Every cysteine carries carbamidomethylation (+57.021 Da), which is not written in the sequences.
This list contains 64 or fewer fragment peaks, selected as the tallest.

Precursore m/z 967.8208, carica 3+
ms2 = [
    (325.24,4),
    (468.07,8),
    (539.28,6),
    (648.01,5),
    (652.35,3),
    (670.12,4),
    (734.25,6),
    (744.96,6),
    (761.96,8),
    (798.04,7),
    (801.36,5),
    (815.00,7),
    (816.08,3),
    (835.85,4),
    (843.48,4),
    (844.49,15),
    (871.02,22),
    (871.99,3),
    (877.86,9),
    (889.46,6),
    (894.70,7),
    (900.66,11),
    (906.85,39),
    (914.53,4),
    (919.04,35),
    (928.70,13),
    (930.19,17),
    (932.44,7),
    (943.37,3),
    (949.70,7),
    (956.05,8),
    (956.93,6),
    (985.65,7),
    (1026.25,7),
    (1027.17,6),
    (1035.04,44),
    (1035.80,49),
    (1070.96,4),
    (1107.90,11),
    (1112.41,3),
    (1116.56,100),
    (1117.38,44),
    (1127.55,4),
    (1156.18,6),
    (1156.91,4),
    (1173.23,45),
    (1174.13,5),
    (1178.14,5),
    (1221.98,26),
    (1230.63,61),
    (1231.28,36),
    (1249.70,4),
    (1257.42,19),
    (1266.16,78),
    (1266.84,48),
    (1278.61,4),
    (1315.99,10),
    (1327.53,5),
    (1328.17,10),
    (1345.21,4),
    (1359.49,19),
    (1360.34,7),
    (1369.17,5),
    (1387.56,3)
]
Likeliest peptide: LASVADLYVNDAFGTAHRAHASTEGVTK (99%)
Modified residues: none | Calculated monoisotopic mass: 2900.4417 Da | Matched intensity: 59% | Backbone bonds with an ion: 13 of 27 | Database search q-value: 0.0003 | From protein: Phosphoglycerate kinase (Os06g0668200, Q655T1) | Residues: 138-165 | Measured neutral mass: 2900.441 Da | Order not fixed by the main ion series: A12-F13, G14-E24, G25-K28
Peaks accounted for: 539.28 -> b6-H2O+ | 652.35 -> b7-H2O+ | 761.96 -> y15++ | 844.49 -> y24+++ | 871.02 -> y17++ | 877.86 -> y25+++ | 900.66 -> y26-H2O+++ | 906.85 -> y26+++ | 914.53 -> b9-H2O+ | 928.70 -> y18++ | 930.19 -> y27+++ | 932.44 -> b9+ | 985.65 -> y19++ | 1035.04 -> y20++ | 1107.90 -> y21-H2O++ or y21-NH3++ | 1116.56 -> y21++ | 1173.23 -> y22++ | 1221.98 -> y23-H2O++ or y23-NH3++ | 1230.63 -> y23++ | 1249.70 -> b24++ | 1257.42 -> y24-H2O++ or y24-NH3++ | 1266.16 -> y24++ | 1315.99 -> y25++ | 1359.49 -> y26++

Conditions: Origin (species): Oryza sativa. Sample conditions: material: undifferentiated cultured cells; extract: tryptic digest. Protease used: trypsin. For these measurements the instrument was LTQ Orbitrap. Fragment m/z values are accurate only to about 0.5.